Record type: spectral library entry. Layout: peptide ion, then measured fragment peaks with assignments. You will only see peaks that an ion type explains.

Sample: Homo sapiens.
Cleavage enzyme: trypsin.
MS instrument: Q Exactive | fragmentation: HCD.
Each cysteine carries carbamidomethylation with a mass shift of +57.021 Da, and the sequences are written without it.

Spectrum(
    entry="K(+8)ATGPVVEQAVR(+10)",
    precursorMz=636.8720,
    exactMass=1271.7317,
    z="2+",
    ions={1065.589: (100, "y10"), 964.542: (70, "y9"), 1136.626: (69, "y11"), 907.522: (55, "y8"), 185.127: (44, "y1"), 711.398: (36, "y6"), 208.153: (32, "b2"), 101.071: (29, "imm(Q)"), 612.333: (26, "y5"), 454.264: (23, "y8(2+)"), 483.290: (22, "y4"), 627.869: (19, "prec-H2O(2+)"), 102.055: (15, "imm(E)"), 357.175: (15, "int. VEQ"), 309.199: (12, "b3")}
)
Certainty: very strong, 99%

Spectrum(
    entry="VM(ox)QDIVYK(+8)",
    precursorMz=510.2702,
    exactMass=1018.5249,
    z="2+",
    ions={318.190: (100, "y2"), 920.463: (43, "y7"), 137.116: (42, "y1-H2O"), 155.127: (41, "y1"), 136.075: (30, "imm(Y)"), 490.195: (28, "b4"), 472.185: (27, "b4-H2O"), 585.268: (11, "b5-H2O"), 300.179: (9, "y2-H2O"), 460.735: (8, "y7(2+)"), 229.099: (7, "b2-H2O"), 575.283: (6, "a5"), 183.112: (5, "b2-CH4SO"), 603.277: (5, "b5"), 451.728: (4, "y7-H2O(2+)")}
)
Certainty: very strong, 99%

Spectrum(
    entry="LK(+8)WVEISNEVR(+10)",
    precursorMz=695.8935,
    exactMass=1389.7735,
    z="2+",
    ions={1141.585: (100, "y9"), 955.506: (67, "y8"), 856.439: (61, "y7"), 727.396: (31, "y6"), 250.200: (30, "b2"), 436.279: (30, "b3"), 614.311: (23, "y5"), 185.127: (18, "y1"), 284.195: (18, "y2"), 159.091: (18, "imm(W)"), 639.348: (15, "y10(2+)"), 258.161: (13, "int. WV-CO"), 102.055: (8, "imm(E)"), 838.433: (8, "y7-H2O"), 286.156: (7, "int. WV"), 415.198: (6, "int. WVE"), 201.124: (6, "int. IS"), 244.092: (5, "int. NE"), 229.118: (4, "int. VE"), 527.279: (4, "y4"), 422.264: (4, "int. K(+8)WV"), 233.173: (4, "b2-NH3")}
)
Certainty: very strong, 99%